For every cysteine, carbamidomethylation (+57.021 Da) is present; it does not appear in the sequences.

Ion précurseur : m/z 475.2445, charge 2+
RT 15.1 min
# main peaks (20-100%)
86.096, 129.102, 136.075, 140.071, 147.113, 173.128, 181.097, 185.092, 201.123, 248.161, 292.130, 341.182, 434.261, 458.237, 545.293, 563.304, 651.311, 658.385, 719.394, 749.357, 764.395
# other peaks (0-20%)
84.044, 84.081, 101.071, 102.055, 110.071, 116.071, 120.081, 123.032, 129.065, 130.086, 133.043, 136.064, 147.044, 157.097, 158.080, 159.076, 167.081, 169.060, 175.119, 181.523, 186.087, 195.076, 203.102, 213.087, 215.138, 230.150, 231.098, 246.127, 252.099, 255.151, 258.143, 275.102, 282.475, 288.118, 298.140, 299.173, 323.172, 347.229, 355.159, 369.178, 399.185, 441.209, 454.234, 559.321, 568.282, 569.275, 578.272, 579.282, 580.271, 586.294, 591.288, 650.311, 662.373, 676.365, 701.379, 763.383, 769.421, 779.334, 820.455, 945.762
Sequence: ETGVESVTK
How sure: 99%
Could also be: none
Mods: none; Chemical formula: C39H68N10O17; Share of listed intensity explained: 39%; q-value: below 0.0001; From protein: NLI interacting factor family phosphatase (TGME49_202550, S8F348); Species: Toxoplasma gondii; Residues the ladder does not order: E1-T2
Fragment matches:
- 563.30: y(5)+
- 719.39: y(7)+
- 129.10: y(1)-H2O+
- 248.16: y(2)+
- 434.26: y(4)+
- 545.29: y(5)-H2O+
- 147.11: y(1)+
- 203.10: a(2)+
- 84.08: imm. K-NH3
- 102.06: a(1)+
- 213.09: b(2)-H2O+
- 662.37: y(6)+
- 84.04: imm. E-H2O
- 130.09: y(1)-NH3+
- 369.18: b(4)-H2O+
- 230.15: y(2)-H2O+
- 347.23: y(3)+
- 231.10: b(2)+
- 258.14: internal TGV
- 701.38: y(7)-H2O+
- 288.12: b(3)+

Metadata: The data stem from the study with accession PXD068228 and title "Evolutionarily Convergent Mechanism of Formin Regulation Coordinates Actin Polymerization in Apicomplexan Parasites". The analysed material came from Toxoplasma gondii ME49. Recorded for this sample: strain: ME49; extract: in-gel tryptic digest. Proteolysis was carried out with trypsin. Instrument: Orbitrap Eclipse.